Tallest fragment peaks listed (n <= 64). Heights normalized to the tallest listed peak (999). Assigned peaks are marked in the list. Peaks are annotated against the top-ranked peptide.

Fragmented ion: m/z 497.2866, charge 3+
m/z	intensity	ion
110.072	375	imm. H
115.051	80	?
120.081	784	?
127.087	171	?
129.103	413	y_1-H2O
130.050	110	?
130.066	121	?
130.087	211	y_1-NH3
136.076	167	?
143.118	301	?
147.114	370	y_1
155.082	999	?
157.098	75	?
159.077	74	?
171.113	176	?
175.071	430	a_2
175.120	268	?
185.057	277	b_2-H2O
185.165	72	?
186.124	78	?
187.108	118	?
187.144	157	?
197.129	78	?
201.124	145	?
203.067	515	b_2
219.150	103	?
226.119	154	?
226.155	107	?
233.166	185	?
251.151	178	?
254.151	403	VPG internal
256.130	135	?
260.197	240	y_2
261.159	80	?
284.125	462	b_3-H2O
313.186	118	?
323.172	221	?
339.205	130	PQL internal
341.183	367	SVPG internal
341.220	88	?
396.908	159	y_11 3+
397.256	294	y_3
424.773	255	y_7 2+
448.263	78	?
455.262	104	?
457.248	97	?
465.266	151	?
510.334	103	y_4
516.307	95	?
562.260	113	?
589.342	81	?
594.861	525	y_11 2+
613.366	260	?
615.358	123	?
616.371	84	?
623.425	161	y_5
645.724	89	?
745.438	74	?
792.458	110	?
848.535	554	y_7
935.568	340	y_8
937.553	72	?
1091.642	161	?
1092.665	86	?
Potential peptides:
1) DSVPGVSPQLLHIK	0.99
Mass error: +5.3 ppm; Intensity explained: 48%; Backbone bonds with an ion: 9 of 13; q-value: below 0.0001; Source protein: Inactive phospholipase C-like protein 2 (Plcl2, Q8K394); Precursor neutral mass: 1488.838 Da

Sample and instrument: Species: Mus musculus. Sample conditions: material: brain tryptic digest; dose: 100 ng peptide injected. Proteolysis: trypsin. Instrument used: Q Exactive. Fragmentation used: HCD.